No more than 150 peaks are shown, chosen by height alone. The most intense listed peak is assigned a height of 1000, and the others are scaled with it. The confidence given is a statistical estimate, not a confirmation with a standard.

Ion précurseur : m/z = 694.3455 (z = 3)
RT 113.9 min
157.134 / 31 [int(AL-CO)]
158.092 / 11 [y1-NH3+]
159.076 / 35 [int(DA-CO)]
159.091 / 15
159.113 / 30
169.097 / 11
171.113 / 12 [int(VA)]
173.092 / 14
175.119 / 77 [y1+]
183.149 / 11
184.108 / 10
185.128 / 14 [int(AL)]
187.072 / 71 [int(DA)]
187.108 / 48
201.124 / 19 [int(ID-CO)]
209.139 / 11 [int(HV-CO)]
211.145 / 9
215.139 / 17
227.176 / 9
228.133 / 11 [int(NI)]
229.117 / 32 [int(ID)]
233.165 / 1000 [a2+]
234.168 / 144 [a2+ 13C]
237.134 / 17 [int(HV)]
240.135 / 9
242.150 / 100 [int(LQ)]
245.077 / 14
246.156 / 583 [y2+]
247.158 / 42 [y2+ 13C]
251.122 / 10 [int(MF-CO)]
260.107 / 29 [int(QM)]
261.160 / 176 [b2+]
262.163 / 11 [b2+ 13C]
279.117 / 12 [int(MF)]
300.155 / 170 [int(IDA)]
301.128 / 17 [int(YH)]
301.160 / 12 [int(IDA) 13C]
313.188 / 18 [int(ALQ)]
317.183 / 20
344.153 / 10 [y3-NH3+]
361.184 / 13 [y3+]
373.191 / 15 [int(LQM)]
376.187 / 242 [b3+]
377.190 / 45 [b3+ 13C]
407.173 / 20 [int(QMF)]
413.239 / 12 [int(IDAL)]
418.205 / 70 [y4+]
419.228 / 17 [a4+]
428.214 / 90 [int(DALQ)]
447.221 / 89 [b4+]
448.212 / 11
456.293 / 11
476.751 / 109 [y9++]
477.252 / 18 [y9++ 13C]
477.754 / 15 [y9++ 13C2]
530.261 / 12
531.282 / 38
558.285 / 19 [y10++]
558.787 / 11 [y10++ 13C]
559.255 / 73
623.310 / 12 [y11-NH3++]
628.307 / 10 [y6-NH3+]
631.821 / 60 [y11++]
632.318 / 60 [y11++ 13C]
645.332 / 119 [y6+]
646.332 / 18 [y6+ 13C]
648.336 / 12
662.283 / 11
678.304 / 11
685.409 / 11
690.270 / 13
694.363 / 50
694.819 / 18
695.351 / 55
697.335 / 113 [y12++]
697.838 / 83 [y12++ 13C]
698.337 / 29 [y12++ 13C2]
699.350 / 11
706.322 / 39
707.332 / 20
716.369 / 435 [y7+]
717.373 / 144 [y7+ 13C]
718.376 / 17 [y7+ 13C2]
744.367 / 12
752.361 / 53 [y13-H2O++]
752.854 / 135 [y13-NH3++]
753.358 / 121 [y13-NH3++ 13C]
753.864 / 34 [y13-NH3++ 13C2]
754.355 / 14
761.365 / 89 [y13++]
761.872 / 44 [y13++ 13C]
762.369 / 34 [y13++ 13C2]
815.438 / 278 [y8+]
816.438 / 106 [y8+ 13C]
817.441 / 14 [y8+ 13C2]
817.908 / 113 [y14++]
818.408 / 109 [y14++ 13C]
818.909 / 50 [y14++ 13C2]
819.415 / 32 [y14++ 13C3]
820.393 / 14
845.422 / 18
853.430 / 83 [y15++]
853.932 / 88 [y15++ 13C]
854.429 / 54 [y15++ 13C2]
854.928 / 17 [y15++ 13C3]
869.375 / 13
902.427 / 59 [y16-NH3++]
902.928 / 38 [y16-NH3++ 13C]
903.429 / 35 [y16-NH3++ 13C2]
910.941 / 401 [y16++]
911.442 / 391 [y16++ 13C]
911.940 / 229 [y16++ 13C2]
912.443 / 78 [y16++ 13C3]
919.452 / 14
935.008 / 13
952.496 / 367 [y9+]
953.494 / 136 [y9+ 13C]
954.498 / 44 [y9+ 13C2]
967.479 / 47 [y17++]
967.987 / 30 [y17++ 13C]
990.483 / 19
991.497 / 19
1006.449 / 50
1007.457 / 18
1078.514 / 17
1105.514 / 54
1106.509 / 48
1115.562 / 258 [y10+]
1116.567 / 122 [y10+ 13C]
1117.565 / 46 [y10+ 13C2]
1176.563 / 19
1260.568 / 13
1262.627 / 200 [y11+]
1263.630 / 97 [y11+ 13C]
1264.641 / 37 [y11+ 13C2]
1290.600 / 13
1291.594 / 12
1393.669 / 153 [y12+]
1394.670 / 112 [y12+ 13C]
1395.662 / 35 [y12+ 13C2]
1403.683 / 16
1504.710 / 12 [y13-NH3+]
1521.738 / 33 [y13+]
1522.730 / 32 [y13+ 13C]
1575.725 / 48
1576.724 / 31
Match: FIDALQMFYHVANIGDAR [99%]
Modified residues: none; Share of listed intensity explained: 89%; Backbone bonds with an ion: 16 of 17; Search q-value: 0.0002; Protein: Bifunctional O-acetylhomoserine aminocarboxypropyltransferase/cysteine synthase (EHO51_02780, A0A3G8MCE2); Location: 361-378

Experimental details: Sampled organism(s): Methylocystis hydrogenophila. Sample details: strain: SC2; material: cells. Cleavage enzyme: trypsin. Spectra were acquired on Q Exactive.